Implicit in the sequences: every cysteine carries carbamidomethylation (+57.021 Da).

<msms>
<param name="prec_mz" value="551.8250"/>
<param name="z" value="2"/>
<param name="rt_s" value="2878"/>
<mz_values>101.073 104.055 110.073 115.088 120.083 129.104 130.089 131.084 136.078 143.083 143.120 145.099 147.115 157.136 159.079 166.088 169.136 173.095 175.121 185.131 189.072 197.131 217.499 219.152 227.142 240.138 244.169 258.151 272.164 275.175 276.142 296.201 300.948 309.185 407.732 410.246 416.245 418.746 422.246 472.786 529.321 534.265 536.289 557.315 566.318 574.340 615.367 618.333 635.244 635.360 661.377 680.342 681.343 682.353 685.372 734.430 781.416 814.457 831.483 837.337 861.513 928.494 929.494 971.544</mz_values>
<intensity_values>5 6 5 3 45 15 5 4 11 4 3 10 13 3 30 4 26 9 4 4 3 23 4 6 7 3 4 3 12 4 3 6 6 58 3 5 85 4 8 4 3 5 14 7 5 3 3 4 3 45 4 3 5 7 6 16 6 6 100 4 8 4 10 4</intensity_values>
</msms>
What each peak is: 147.115 -> y1 +K; 275.175 -> y2 +Q; 422.246 -> y3 +F; 536.289 -> y4 +N; 635.360 -> y5 +V; 734.430 -> y6 +V; 831.483 -> y7 +P; 416.245 -> y7++; 472.786 -> y8++ +L; 159.079 -> b2 +TG; 272.164 -> b3 +L; 129.104 -> y1-H2O; 130.089 -> y1-NH3; 258.151 -> y2-NH3; 618.333 -> y5-NH3; 814.457 -> y7-NH3; 407.732 -> y7-NH3++; 131.084 -> a2; 244.169 -> a3; 169.136 -> internal-PV-CO; 197.131 -> internal-PV; 296.201 -> internal-PVV; 410.246 -> internal-PVVN; 557.315 -> internal-PVVNF; 685.372 -> internal-PVVNFQ; 101.073 -> immonium Q; 120.083 -> immonium F
Sequences that fit:
1) TGLPVVNFQK: 99%
Molecular formula: C51H83N13O14 | Error: +15.6 ppm | Share of listed intensity explained: 68%

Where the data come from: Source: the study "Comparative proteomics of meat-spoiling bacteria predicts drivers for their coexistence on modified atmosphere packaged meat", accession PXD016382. The sample: material: bacterial cells; medium: meat simulation medium; time: exponential growth phase. Protein cleavage by trypsin. The spectra come from Q Exactive HF-X, and fragmentation was by HCD.